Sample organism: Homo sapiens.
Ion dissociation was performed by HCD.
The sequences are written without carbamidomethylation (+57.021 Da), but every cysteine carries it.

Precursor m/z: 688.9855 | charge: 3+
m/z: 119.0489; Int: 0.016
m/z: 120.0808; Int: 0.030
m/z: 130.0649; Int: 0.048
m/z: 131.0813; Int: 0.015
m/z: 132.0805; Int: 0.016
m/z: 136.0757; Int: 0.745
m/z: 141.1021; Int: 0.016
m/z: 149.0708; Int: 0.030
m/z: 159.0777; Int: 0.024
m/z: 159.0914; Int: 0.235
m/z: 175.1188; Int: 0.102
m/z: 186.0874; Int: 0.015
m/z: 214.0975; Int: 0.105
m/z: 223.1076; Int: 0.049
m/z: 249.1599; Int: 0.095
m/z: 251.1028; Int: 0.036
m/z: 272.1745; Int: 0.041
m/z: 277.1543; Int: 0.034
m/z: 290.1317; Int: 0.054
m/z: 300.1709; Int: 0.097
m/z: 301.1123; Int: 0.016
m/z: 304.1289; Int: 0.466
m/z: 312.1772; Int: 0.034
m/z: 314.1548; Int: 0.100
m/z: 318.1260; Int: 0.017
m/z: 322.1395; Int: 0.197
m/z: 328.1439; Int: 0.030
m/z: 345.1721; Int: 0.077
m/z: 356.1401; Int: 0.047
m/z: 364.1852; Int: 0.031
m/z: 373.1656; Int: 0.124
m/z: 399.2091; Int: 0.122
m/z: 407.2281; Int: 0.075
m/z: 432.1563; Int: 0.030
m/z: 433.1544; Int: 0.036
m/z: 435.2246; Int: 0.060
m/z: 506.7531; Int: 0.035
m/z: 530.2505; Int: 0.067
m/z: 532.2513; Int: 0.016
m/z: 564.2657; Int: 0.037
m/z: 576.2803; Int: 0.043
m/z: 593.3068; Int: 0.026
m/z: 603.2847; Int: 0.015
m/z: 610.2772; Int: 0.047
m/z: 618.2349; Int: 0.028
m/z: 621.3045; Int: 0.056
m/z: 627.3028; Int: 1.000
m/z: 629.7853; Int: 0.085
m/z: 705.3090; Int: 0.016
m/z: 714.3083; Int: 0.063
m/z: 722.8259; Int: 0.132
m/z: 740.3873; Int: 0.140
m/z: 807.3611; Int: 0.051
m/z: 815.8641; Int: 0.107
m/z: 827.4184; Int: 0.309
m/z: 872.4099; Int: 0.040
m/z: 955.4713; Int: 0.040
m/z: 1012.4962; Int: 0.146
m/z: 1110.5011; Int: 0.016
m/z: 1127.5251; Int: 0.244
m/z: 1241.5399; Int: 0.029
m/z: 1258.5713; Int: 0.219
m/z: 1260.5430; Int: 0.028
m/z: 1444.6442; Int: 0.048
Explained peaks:
y1 +R: 175.1188
y2 +H: 312.1772
y3 +S: 399.2091
y4 +M: 530.2505
y5 +P: 627.3028
y5²⁺: 314.1548
y6 +L: 740.3873
y7 +S: 827.4184
y8 +Q: 955.4713
y9 +G: 1012.4962
y9²⁺: 506.7531
y10 +N(deam): 1127.5251
y10²⁺: 564.2657
y11 +M: 1258.5713
y11²⁺: 629.7853
y12 +W: 1444.6442
y12²⁺: 722.8259
y13²⁺ +W: 815.8641
y14²⁺ +L: 872.4099
b2 +AS: 159.0777
b3 +Y: 322.1395
b4 +L: 435.2246
b5 +W: 621.3045
y5-NH3: 610.2772
y10-NH3: 1110.5011
y11-NH3: 1241.5399
y12-NH3²⁺: 714.3083
b3-H2O: 304.1289
a2: 131.0813
a4: 407.2281
a5: 593.3068
internal GQ: 186.0874
internal SY-CO: 223.1076
internal YL-CO: 249.1599
internal SY: 251.1028
internal LW-CO: 272.1745
internal YL: 277.1543
internal WM-CO: 290.1317
internal LW: 300.1709
internal N(deam)GQ: 301.1123
internal WM: 318.1260
internal WW-CO: 345.1721
internal MSH: 356.1401
internal SYL: 364.1852
internal WW: 373.1656
internal MN(deam)GQ: 432.1563
internal WMN(deam): 433.1544
immonium Y: 136.0757
immonium W: 159.0914
Top hit: ASYLWWMN(deam)GQSLPMSHR (prob. 99%)
Formula: C93H133N25O25S2
Calculated mass: 2063.9346 Da
Error: +0.0 ppm
Cleavages seen: 15 of 16
Order taken from the database: A1-S2